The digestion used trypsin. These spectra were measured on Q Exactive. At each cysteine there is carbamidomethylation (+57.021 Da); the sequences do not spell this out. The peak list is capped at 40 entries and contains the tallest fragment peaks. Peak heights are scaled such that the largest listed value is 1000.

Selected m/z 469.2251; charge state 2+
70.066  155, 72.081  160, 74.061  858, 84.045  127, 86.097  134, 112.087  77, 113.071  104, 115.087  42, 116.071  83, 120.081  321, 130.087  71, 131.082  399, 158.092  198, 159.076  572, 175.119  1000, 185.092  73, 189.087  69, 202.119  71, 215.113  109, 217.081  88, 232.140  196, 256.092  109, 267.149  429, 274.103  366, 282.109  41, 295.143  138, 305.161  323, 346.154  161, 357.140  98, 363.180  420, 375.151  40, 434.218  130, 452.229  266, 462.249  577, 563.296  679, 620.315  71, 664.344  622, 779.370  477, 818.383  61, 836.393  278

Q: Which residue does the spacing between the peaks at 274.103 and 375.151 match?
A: The spacing comes out at 101.048. That corresponds to threonine (T), residue mass 101.048.

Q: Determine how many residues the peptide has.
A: 9 amino acid residues.

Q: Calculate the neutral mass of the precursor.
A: The calculation (m/z − 1.00728) × 2 returns 936.436 Da.

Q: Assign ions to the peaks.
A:
175.12: y1 +R
232.14: y2 +G
363.18: y3 +M
462.25: y4 +V
563.30: y5 +T
664.34: y6 +T
779.37: y7 +D
836.39: y8 +G
159.08: b2 +TG
274.10: b3 +D
375.15: b4 +T
158.09: y1-NH3
215.11: y2-NH3
346.15: y3-NH3
818.38: y8-H2O
256.09: b3-H2O
357.14: b4-H2O
74.06: a1
131.08: a2
189.09: int DT-CO
217.08: int DT
72.08: immonium V
112.09: immonium R-NH3

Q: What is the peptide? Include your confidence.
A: TGDTTVMGR [99%]

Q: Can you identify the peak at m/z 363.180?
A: The peak at m/z 363.180 belongs to y3, i.e. the last 3 residues (MGR), charge 1+.

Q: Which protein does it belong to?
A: Sodium/potassium-transporting ATPase subunit alpha (MEDL_63208, A0A8S3V086), residues 271 to 279 (shared; other genes: 1).

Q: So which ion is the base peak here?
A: The ion at m/z 175.119 is y1, corresponding to the last residue (R), charge 1+.